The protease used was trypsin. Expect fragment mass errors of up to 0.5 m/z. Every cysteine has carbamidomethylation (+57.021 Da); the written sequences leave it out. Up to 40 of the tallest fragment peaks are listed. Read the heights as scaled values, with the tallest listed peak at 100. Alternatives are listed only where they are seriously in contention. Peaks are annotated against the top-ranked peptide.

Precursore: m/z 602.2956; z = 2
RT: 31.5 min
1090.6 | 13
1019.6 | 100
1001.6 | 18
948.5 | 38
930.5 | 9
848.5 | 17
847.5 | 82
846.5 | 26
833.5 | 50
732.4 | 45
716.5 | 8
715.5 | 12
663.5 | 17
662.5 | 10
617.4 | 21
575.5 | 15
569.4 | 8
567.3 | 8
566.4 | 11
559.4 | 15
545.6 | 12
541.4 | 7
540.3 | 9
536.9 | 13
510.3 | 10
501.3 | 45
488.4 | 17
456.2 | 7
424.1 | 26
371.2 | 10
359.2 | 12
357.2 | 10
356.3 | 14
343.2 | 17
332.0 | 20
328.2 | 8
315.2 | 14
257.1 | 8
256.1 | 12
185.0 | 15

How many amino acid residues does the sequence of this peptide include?
A total of 11 residues.

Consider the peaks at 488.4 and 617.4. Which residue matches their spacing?
That is a gap of 129.0, so it matches glutamate (E) (residue mass 129.0).

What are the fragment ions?
256.1 (b3), 343.2 (a4), 359.2 (y3), 371.2 (b4), 488.4 (y4), 501.3 (y9-H2O++), 510.3 (y9++), 536.9 (y10-H2O++), 569.4 (b6-H2O), 617.4 (y5), 732.4 (y6), 833.5 (y7), 930.5 (y8-H2O or a9), 948.5 (y8), 1001.6 (y9-H2O or a10), 1019.6 (y9), 1090.6 (y10)

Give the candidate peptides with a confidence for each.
{"LAADTDEELAR": "99%"}

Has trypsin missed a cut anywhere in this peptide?
Missed cleavages: none.